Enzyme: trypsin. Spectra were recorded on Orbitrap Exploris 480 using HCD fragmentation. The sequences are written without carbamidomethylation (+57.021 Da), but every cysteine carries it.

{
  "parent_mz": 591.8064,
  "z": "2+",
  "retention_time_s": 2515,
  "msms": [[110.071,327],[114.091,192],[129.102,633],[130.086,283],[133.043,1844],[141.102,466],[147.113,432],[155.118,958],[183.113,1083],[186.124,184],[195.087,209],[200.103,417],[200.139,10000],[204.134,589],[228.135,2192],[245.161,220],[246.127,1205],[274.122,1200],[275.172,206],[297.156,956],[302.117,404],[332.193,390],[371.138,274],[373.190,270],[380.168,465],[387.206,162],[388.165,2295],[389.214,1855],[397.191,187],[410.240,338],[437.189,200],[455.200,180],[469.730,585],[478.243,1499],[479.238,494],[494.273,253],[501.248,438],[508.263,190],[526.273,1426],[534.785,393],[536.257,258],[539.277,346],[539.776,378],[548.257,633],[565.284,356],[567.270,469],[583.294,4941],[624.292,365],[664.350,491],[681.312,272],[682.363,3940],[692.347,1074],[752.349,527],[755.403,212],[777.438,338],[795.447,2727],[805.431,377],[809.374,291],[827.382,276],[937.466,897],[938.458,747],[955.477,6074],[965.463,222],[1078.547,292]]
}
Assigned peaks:
147.113,y1
204.134,y2
275.172,y3
332.193,y4
389.214,y5
526.273,y6
583.294,y7
682.363,y8
795.447,y9
955.477,y10
478.243,y10 2+
534.785,y11 2+
228.135,b2
388.165,b3
501.248,b4
129.102,y1-H2O
130.086,y1-NH3
186.124,y2-H2O
938.458,y10-NH3
469.730,y10-NH3 2+
371.138,b3-NH3
200.139,a2
195.087,internal GH
246.127,internal IC-CO
274.122,internal IC
373.190,internal CLV
387.206,internal ICL
110.071,immonium H
133.043,immonium C(cam)
Proposed peptide: NICLVGHGGAGK, probability 0.99
PTMs: only the fixed ones | Precursor error: +0.6 ppm | Bond coverage: 11 of 11 | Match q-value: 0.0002 | Order not fixed by the main ion series: none